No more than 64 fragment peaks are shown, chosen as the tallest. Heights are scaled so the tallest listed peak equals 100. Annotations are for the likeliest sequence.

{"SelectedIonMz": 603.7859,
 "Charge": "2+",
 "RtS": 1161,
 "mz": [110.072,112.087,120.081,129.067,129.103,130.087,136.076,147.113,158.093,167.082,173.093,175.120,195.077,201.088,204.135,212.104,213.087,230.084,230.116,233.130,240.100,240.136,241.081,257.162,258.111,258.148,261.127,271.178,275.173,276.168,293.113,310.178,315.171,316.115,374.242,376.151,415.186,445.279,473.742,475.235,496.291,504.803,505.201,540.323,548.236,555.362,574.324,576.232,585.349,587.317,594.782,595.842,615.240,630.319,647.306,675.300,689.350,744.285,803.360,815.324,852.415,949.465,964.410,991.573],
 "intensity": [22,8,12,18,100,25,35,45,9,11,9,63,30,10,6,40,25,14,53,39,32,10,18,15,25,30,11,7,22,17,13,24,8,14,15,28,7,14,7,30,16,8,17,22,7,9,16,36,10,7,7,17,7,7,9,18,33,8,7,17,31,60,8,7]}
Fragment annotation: 147.11 -> y1 | 275.17 -> y2 | 374.24 -> y3 | 445.28 -> y4 | 574.32 -> y5 | 689.35 -> y6 | 852.42 -> y7 | 949.47 -> y8 | 475.24 -> y8++ | 258.11 -> b2 | 129.10 -> y1-H2O | 130.09 -> y1-NH3 | 257.16 -> y2-H2O | 258.15 -> y2-NH3 | 240.10 -> b2-H2O | 241.08 -> b2-NH3 | 615.24 -> b5-H2O | 744.29 -> b6-H2O | 815.32 -> b7-H2O | 230.12 -> a2 | 594.78 -> parent-H2O++ | 173.09 -> internal-EA-CO | 201.09 -> internal-EA | 233.13 -> internal-PY-CO | 261.13 -> internal-PY | 316.12 -> internal-DEA | 376.15 -> internal-PYD | 415.19 -> internal-DEAV | 576.23 -> internal-PYDEA | 675.30 -> internal-PYDEAV | 136.08 -> Imm-Y
Putative IDs:
1. QEPYDEAVQK (very high, 99%)
Modifications: none; Formula: C52H79N13O20; Theoretical neutral mass: 1205.5564 Da; Intensity explained: 62%; Cleavages seen: 8 of 9; Neutral mass: 1205.557 Da; Order not shown by the fragments: Q1-E2

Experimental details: The protein sample was treated with trypsin for digestion. Fragmentation: HCD.